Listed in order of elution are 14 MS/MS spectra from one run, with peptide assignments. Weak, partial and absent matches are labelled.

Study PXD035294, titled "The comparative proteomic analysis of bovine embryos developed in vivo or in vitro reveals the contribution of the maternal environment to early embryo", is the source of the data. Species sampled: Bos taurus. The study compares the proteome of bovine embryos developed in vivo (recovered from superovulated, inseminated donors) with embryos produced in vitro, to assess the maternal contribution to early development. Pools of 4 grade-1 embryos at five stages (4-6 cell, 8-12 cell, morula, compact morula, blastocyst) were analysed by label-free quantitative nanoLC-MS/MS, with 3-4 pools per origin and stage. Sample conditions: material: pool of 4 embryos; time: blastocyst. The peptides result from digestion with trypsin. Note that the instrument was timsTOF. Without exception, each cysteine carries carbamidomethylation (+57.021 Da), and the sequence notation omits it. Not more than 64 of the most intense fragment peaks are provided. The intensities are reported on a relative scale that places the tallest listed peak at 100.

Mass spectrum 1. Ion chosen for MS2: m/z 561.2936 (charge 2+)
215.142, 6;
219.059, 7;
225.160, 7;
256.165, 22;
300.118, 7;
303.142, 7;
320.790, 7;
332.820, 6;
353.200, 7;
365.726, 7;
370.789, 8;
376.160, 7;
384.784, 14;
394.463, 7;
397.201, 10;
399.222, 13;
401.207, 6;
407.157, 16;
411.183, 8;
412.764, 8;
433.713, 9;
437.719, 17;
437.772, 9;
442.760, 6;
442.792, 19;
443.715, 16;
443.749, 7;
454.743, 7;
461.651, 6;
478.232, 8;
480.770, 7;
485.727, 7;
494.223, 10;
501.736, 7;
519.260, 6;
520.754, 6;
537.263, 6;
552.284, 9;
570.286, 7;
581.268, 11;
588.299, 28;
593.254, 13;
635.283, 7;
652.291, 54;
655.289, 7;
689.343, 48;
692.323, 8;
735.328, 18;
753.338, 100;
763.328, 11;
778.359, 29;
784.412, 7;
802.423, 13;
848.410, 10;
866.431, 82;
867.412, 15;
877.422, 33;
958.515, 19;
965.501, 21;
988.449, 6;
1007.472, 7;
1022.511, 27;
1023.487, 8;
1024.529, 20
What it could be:
  VGVLTASM(ox)EAK (confident, 99%)
Modifications: oxidation on M8
Formula: C47H84N12O17S
Calculated mass: 1120.5798 Da
Fragment assignments: 256.165 -> b3 | 407.157 -> int(TASM(ox)) | 433.713 -> y8++ | 494.223 -> y4 | 552.284 -> parent-H2O++ | 581.268 -> y5 | 652.291 -> y6 | 689.343 -> y7-CH4SO | 735.328 -> y7-H2O | 753.338 -> y7 | 802.423 -> y8-CH4SO | 848.410 -> y8-H2O | 866.431 -> y8 | 958.515 -> y10-CH4SO | 965.501 -> y9 | 1022.511 -> y10

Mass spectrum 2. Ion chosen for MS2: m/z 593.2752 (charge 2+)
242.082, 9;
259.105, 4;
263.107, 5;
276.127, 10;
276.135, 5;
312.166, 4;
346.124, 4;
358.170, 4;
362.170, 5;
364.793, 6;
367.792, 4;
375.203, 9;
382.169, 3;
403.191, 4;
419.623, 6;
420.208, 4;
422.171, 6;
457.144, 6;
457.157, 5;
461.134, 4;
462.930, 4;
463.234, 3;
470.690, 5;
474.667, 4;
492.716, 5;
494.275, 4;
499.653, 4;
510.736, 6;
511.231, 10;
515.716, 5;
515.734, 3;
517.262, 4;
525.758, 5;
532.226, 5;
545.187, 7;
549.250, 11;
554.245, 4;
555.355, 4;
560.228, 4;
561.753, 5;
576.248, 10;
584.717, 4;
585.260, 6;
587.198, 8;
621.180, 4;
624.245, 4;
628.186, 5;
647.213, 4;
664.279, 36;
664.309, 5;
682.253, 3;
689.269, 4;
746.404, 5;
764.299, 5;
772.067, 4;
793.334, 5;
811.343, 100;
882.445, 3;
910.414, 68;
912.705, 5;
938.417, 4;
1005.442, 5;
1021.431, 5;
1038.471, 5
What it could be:
  FQVFDEDTGK (confident, 99%)
Modifications: none
Formula: C53H76N12O19
Calculated mass: 1184.5350 Da
Fragment assignments: 259.105 -> b2-NH3 | 276.135 -> b2 | 346.124 -> int(EDT) | 358.170 -> b3-NH3 | 362.170 -> int(VFD) | 375.203 -> b3 | 420.208 -> y4 | 510.736 -> y9-H2O++ | 511.231 -> y9-NH3++ | 532.226 -> y5-NH3 | 549.250 -> y5 | 664.279 -> y6 | 793.334 -> y7-H2O | 811.343 -> y7 | 910.414 -> y8 | 1021.431 -> b9-H2O | 1038.471 -> y9

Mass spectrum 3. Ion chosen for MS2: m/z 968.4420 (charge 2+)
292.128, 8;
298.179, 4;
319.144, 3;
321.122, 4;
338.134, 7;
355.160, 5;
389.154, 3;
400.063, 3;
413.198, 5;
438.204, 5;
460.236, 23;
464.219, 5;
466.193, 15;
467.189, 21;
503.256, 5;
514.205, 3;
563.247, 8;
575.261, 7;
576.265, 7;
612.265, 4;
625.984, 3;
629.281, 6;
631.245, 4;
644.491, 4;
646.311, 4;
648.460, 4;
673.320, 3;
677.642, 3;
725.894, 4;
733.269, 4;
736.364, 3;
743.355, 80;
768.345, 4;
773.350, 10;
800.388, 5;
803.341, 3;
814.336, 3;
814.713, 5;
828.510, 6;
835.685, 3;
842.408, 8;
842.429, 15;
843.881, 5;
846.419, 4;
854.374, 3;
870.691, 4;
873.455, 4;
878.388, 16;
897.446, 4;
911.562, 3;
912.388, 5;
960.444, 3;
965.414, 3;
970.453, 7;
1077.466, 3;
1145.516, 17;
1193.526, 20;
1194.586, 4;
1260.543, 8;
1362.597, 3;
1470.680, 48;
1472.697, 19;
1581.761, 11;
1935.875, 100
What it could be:
  SSYQPIDSSEVPADPESK (confident, 99%)
Modifications: none
Formula: C82H126N20O34
Calculated mass: 1934.8745 Da
Fragment assignments: 292.128 -> int(YQ) | 338.134 -> b3 | 460.236 -> y4 | 466.193 -> b4 | 563.247 -> b5 | 575.261 -> y5 | 629.281 -> y6-NH3 | 646.311 -> y6 | 743.355 -> y7 | 773.350 -> b7-H2O | 842.429 -> y8 | 878.388 -> b8 | 965.414 -> b9 | 1145.516 -> y11 | 1193.526 -> b11 | 1260.543 -> y12 | 1470.680 -> y14 | 1935.875 -> parent

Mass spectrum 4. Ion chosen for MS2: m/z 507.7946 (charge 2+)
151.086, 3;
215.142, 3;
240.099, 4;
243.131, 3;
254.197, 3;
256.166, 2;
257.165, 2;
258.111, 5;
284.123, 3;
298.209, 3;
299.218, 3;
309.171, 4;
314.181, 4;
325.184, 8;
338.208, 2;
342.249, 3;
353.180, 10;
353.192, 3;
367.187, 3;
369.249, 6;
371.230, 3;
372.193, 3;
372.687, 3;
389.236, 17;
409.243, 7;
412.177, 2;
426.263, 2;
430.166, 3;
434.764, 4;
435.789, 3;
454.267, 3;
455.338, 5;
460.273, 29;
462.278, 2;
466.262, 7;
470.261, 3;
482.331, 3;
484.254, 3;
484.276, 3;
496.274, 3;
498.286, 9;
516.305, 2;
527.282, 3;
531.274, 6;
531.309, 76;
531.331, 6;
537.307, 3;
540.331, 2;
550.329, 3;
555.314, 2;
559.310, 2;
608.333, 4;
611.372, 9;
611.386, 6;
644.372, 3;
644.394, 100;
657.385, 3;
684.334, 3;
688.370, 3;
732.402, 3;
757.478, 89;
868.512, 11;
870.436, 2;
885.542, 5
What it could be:
  EQILAALEK (confident, 99%)
Modifications: none
Formula: C45H79N11O15
Calculated mass: 1013.5757 Da
Fragment assignments: 240.099 -> b2-H2O | 243.131 -> int(LE) | 256.166 -> int(LAA) | 258.111 -> b2 | 298.209 -> int(ILA) | 353.180 -> b3-H2O | 369.249 -> int(ILAA) | 371.230 -> y3-H2O | 389.236 -> y3 | 434.764 -> y8-NH3++ | 460.273 -> y4 | 466.262 -> b4-H2O | 484.276 -> b4 | 531.309 -> y5 | 537.307 -> b5-H2O | 555.314 -> b5 | 608.333 -> b6-H2O | 644.394 -> y6 | 757.478 -> y7 | 868.512 -> y8-NH3 | 885.542 -> y8

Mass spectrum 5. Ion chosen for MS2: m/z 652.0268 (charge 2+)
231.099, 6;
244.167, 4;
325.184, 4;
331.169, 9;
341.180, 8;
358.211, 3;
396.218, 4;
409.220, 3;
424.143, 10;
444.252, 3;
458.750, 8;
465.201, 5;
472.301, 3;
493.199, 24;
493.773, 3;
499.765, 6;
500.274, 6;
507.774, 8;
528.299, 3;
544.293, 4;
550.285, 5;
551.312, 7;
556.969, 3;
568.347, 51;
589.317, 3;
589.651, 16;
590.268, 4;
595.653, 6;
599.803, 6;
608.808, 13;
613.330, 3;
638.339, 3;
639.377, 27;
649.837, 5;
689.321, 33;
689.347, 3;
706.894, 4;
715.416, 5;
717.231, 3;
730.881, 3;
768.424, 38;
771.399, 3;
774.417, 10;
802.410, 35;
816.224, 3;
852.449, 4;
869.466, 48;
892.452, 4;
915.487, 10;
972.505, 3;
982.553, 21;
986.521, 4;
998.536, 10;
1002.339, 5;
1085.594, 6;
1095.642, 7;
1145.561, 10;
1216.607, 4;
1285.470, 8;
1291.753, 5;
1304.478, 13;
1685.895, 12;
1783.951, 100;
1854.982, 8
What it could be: unknown
Part of the spectrum fits: VAPEEHPVLLTEAPLNPK, charge 3, m/z 652.02; its peaks: 244.167 -> y2 | 358.211 -> y3 | 568.347 -> y5 | 768.424 -> y7 | 982.553 -> y9 | 1085.594 -> b10 | 1095.642 -> y10 | 1291.753 -> y12 | 1783.951 -> y16

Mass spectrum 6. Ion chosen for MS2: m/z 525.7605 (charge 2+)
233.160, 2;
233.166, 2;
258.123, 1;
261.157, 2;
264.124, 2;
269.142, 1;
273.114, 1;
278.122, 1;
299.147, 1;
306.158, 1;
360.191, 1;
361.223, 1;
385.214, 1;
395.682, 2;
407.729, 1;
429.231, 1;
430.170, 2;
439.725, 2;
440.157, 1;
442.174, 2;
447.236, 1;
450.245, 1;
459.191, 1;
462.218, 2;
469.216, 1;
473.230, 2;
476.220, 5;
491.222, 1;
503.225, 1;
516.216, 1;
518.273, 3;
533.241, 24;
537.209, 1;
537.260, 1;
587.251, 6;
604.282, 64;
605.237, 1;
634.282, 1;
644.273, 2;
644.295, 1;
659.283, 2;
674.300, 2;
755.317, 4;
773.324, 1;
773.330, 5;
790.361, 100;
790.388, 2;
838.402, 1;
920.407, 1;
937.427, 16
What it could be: none found

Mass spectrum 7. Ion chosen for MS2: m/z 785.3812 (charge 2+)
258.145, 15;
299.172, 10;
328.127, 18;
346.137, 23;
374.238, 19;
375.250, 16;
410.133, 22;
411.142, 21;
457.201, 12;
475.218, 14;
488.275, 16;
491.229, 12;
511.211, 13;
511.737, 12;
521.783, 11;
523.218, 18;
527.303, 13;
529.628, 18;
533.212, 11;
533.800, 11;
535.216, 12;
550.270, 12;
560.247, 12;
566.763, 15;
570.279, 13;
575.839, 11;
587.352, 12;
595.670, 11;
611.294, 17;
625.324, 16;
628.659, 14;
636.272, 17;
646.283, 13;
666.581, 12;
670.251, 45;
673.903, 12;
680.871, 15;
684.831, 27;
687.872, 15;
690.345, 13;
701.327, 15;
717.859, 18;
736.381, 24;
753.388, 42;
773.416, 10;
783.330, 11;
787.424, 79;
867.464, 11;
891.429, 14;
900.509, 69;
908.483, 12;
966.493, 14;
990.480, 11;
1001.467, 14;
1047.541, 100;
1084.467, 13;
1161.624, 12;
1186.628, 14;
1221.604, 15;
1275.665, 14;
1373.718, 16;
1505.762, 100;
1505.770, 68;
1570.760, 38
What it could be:
  M(ox)FDLM(ox)IEAVNNIK (confident, 99%)
Modifications: oxidation on M1 and oxidation on M5
Formula: C68H112N16O22S2
Calculated mass: 1568.7579 Da
Fragment assignments: 346.137 -> b3-CH4SO | 374.238 -> y3 | 410.133 -> b3 | 488.275 -> y4 | 523.218 -> b4 | 587.352 -> y5 | 670.251 -> b5 | 783.330 -> b6 | 787.424 -> y7 | 900.509 -> y8 | 1047.541 -> y9 | 1275.665 -> y11

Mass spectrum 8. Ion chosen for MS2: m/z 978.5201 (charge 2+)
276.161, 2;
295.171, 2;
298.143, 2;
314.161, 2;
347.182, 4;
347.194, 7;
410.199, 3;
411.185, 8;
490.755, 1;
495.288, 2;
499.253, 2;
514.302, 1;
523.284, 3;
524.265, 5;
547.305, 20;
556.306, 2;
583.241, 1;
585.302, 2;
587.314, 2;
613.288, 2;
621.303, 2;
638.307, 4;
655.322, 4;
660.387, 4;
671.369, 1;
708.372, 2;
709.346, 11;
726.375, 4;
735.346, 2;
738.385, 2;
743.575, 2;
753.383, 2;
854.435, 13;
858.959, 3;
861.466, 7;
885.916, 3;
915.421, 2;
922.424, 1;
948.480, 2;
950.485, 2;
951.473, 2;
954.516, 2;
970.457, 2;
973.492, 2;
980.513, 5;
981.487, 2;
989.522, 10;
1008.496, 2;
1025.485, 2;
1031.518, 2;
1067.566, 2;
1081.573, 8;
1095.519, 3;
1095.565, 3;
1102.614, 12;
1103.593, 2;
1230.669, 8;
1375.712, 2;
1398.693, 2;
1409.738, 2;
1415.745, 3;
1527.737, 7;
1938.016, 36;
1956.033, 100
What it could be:
  QLADLNAQLQNSISLAEK (fairly confident, 90%)
Modifications: none
Formula: C83H142N24O30
Calculated mass: 1955.0324 Da
Fragment assignments: 295.171 -> b3-H2O | 347.194 -> y3 | 410.199 -> b4-H2O | 411.185 -> b4-NH3 | 523.284 -> b5-H2O | 524.265 -> b5-NH3 | 547.305 -> y5 | 638.307 -> b6-NH3 | 660.387 -> y6 | 708.372 -> y13++ | 709.346 -> b7-NH3 | 726.375 -> b7 | 854.435 -> b8 | 861.466 -> y8 | 950.485 -> b9-NH3 | 989.522 -> y9 | 1095.565 -> b10 | 1102.614 -> y10 | 1230.669 -> y11 | 1409.738 -> b13 | 1415.745 -> y13 | 1956.033 -> parent

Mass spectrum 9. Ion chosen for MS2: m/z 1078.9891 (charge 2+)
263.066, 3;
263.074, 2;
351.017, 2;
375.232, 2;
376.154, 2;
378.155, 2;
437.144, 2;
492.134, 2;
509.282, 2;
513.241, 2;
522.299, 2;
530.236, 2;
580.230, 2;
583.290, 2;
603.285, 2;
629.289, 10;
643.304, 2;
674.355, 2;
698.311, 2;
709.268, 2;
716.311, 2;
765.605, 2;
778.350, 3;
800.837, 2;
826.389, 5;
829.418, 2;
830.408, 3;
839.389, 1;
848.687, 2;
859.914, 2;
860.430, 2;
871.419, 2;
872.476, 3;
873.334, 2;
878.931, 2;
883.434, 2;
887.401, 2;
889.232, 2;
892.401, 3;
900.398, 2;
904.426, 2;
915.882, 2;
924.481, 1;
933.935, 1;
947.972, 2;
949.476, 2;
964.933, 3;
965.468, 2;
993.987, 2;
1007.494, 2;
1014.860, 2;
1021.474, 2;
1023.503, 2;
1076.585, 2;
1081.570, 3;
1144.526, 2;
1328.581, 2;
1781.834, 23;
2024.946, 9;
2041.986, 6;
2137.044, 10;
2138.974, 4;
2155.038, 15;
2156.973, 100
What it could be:
  M(ox)DLPGVSIADEGETGM(ox)FSLR (fairly confident, 90%)
Modifications: oxidation on M1 and oxidation on M16
Formula: C90H145N23O34S2
Calculated mass: 2155.9766 Da
Fragment assignments: 263.066 -> b2 | 375.232 -> y3 | 376.154 -> b3 | 522.299 -> y4 | 530.236 -> b5 | 629.289 -> b6 | 698.311 -> b7-H2O | 829.418 -> b8 | 947.972 -> y18++ | 949.476 -> y9-CH4SO | 1144.526 -> b11 | 1328.581 -> y12 | 1781.834 -> y17 | 2156.973 -> parent

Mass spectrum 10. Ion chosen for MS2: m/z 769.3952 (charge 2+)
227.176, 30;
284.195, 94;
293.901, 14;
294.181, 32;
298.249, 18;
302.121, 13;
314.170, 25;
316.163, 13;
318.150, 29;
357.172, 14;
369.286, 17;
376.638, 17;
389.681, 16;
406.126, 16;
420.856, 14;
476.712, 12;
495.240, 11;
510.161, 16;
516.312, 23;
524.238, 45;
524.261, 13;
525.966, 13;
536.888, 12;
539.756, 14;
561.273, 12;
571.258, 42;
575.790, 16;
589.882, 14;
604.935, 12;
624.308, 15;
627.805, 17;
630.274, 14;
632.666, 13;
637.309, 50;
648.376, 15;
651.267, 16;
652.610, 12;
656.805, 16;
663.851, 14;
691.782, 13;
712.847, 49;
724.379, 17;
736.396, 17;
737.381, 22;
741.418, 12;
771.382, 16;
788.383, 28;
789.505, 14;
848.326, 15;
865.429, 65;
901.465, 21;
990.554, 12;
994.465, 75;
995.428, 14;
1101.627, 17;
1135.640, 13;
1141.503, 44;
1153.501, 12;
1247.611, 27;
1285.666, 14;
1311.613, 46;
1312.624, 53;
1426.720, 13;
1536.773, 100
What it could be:
  IIGIM(ox)EEVIDDFK (confident, 99%)
Modifications: oxidation on M5
Formula: C69H112N14O23S
Calculated mass: 1536.7745 Da
Fragment assignments: 227.176 -> b2 | 284.195 -> b3 | 294.181 -> y2 | 318.150 -> int(GIM(ox)) | 406.126 -> int(M(ox)EE) | 524.238 -> y4 | 571.258 -> y9++ | 627.805 -> y10++ | 637.309 -> y5 | 712.847 -> y12++ | 736.396 -> y6 | 865.429 -> y7 | 901.465 -> b8 | 994.465 -> y8 | 1141.503 -> y9 | 1247.611 -> y11-CH4SO | 1311.613 -> y11 | 1312.624 -> y11 isotope

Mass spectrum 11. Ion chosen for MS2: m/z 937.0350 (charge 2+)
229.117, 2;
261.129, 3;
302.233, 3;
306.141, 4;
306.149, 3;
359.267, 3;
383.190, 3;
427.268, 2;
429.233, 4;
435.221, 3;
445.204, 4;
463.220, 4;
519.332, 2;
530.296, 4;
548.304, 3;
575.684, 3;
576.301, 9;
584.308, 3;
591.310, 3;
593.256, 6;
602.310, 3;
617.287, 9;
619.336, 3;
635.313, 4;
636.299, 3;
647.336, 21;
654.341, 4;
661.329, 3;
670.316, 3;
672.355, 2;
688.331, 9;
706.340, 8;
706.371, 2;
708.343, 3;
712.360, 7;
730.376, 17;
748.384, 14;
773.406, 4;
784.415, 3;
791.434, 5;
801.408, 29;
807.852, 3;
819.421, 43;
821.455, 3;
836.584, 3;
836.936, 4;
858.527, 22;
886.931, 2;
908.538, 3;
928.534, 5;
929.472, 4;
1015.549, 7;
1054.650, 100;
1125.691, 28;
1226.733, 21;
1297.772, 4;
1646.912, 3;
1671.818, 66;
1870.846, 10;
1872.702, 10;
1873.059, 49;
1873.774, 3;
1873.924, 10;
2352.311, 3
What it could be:
  ILDSFATAPVPTTTVVLK (fairly confident, 90%)
Modifications: none
Formula: C87H145N19O26
Calculated mass: 1872.0608 Da
Fragment assignments: 229.117 -> int(LD) | 359.267 -> y3 | 429.233 -> b4 | 463.220 -> int(LDSF) | 548.304 -> a5 | 576.301 -> b5 | 647.336 -> b6 | 730.376 -> b7-H2O | 748.384 -> b7 | 801.408 -> b8-H2O | 819.421 -> b8 | 858.527 -> y8 | 928.534 -> parent-NH3++ | 1015.549 -> b10 | 1054.650 -> y10 | 1125.691 -> y11 | 1226.733 -> y12 | 1297.772 -> y13 | 1646.912 -> y16 | 1873.059 -> parent

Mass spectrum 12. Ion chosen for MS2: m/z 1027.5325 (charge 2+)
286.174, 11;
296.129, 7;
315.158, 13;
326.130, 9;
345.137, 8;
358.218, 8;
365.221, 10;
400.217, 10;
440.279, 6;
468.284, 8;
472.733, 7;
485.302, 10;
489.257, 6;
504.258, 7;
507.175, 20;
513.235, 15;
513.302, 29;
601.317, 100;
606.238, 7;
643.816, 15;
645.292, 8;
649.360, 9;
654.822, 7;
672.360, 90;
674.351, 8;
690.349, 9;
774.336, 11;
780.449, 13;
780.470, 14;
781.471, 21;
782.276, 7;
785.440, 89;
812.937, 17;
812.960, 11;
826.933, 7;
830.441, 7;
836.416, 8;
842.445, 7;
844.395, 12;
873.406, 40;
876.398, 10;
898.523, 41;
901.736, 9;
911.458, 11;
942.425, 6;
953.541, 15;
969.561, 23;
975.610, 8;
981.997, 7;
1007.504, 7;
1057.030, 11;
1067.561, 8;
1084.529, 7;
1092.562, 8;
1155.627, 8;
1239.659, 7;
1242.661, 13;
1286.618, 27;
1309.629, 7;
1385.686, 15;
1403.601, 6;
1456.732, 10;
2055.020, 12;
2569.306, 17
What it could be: unknown

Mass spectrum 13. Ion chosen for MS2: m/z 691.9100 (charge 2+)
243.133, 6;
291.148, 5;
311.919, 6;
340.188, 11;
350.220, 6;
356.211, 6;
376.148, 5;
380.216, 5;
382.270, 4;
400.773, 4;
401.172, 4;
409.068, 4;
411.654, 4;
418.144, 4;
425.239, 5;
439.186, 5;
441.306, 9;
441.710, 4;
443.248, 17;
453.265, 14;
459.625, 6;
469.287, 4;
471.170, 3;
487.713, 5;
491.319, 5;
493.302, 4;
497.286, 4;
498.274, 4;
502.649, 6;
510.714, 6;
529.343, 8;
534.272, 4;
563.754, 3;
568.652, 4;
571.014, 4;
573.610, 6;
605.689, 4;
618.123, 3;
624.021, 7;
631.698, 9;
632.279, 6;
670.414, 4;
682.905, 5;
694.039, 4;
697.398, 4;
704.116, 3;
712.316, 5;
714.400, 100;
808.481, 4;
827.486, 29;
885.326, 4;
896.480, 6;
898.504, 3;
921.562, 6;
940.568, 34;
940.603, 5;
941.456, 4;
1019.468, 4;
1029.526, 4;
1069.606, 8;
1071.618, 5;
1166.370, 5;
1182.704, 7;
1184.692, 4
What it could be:
  SLLELIPELIDK (fairly confident, 90%)
Modifications: none
Formula: C64H111N13O20
Calculated mass: 1381.8068 Da
Fragment assignments: 243.133 -> int(LE) | 340.188 -> int(IPE) | 425.239 -> b4-H2O | 443.248 -> b4 | 682.905 -> parent-H2O++ | 714.400 -> y6 | 827.486 -> y7 | 940.568 -> y8 | 1069.606 -> y9 | 1182.704 -> y10

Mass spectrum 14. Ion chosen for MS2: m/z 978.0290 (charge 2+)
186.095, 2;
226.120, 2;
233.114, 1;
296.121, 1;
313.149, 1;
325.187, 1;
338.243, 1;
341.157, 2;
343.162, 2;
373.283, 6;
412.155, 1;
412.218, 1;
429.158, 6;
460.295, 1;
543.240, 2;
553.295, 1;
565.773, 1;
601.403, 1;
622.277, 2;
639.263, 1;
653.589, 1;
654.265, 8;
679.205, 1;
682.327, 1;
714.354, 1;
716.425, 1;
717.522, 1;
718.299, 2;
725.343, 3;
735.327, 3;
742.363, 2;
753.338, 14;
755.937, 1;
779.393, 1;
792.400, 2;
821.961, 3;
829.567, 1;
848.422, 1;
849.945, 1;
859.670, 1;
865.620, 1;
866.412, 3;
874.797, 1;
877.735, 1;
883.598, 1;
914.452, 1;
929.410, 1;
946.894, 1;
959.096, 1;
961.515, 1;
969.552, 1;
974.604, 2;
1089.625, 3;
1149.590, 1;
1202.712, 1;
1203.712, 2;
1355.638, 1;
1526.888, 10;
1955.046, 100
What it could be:
  SPEDPQVLDNFLQVLIK (fairly confident, 90%)
Modifications: none
Formula: C89H143N21O28
Calculated mass: 1954.0411 Da
Fragment assignments: 296.121 -> b3-H2O | 325.187 -> int(PQV) | 343.162 -> int(LDN) | 373.283 -> y3 | 429.158 -> b4 | 553.295 -> int(PQVLD) | 654.265 -> b6 | 725.343 -> a7 | 735.327 -> b7-H2O | 753.338 -> b7 | 848.422 -> b8-H2O | 866.412 -> b8 | 974.604 -> y8 | 1089.625 -> y9 | 1202.712 -> y10 | 1203.712 -> y10 isotope | 1355.638 -> b12 | 1526.888 -> y13 | 1955.046 -> parent